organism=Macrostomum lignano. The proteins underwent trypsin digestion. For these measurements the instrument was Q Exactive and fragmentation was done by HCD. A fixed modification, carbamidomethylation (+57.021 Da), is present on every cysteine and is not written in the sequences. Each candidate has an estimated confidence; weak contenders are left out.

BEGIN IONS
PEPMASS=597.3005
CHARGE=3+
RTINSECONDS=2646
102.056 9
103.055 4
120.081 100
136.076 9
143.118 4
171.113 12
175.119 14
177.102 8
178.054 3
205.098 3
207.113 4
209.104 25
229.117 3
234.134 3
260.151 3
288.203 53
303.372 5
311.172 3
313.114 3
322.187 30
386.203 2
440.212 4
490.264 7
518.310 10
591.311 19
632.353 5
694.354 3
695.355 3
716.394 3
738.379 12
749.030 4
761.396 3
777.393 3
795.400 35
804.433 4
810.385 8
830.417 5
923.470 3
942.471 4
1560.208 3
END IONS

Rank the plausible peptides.
1. AHLPVNESFGFTSDLR | near certain, 99%

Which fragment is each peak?
- 175.119: y1
- 288.203: y2
- 490.264: y4
- 591.311: y5
- 738.379: y6
- 795.400: y7
- 942.471: y8
- 209.104: b2
- 322.187: b3
- 518.310: b5
- 632.353: b6
- 761.396: b7
- 386.203: y3-NH3
- 777.393: y7-H2O
- 830.417: b8-H2O
- 177.102: int(FG-CO)
- 205.098: int(FG)
- 229.117: int(DL)
- 311.172: int(PVN)
- 440.212: int(PVNE)
- 102.056: E immonium
- 120.081: F immonium

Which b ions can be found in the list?
b2, b3, b5, b6 and b7.